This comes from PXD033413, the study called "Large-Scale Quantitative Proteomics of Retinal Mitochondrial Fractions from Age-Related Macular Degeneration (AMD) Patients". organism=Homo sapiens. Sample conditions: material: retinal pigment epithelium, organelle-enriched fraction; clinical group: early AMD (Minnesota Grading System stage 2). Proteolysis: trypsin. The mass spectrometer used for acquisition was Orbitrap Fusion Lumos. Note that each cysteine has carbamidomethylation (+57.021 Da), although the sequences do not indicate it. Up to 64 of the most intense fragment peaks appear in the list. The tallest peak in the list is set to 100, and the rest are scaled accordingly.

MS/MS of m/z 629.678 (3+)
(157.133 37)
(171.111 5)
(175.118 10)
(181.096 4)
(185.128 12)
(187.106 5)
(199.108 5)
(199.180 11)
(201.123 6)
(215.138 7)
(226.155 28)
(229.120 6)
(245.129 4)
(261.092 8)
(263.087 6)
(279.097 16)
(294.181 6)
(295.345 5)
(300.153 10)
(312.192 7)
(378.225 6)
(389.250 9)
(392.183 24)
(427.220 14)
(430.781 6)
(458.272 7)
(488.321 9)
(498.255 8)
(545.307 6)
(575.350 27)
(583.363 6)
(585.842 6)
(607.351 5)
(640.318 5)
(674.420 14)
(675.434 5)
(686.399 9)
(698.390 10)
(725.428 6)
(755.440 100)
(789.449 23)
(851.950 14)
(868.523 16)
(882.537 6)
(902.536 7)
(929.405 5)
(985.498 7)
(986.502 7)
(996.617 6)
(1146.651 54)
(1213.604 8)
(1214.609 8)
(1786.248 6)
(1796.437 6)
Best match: ALDSEPKPFIDVSVITR
Confidence: 0.99
Lower-ranked matches: nothing close
Mods: none; Explained intensity: 43%; From protein: Intermembrane lipid transfer protein VPS13C (VPS13C, Q709C8); Precursor neutral mass: 1886.012 Da; Cleavage: one end was not made by the enzyme
Marked peaks: y10 1146.651, a2 157.133, y5 575.350, y7 789.449, y15^2 851.950, y6 674.420, b2 185.128, internal PKPFID 698.390, y1 175.118, b3 300.153, y3 389.250, y4 488.321, y12^2 686.399, b11 M+1 1214.609, b11 1213.604, b9 M+1 986.502, b9 985.498, y8 902.536, internal PKPFI 583.363